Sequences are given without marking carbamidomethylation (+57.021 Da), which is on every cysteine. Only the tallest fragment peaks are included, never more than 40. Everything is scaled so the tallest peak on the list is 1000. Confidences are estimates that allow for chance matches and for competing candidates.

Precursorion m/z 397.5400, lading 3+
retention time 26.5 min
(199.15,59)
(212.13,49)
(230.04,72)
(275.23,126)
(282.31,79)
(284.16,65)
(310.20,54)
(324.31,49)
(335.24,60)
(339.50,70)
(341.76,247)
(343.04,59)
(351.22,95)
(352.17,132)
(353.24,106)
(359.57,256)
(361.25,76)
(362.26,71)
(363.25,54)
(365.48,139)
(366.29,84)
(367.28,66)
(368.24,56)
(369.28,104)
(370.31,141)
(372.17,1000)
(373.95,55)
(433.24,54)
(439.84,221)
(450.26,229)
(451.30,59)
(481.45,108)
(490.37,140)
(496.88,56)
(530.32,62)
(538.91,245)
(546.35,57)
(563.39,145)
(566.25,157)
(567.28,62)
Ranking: {"NPTPVDEYKK": "confident"}
PTMs: none
Monoisotopic mass: 1189.5979 Da
Mass error: +0.2 ppm
Explained intensity: 20%
Cleavages seen: 5 of 9
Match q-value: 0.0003
Organism: Trypanosoma cruzi
Precursor neutral mass: 1189.598 Da
Annotated peaks: y_5^2 at 341.76, y_9^2 at 538.91, y_7^2 at 439.84, y_8^2 at 490.37, y_2 at 275.23, b_2 at 212.13

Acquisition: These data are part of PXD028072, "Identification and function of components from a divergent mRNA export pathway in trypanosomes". The sample analysed here came from Trypanosoma cruzi Dm28c. Sample details: strain: Dm28c; genotype: wild type. Proteolytic enzyme: trypsin. Instrument for these spectra: LTQ Orbitrap XL ETD. Fragment m/z values are accurate only to about 0.5.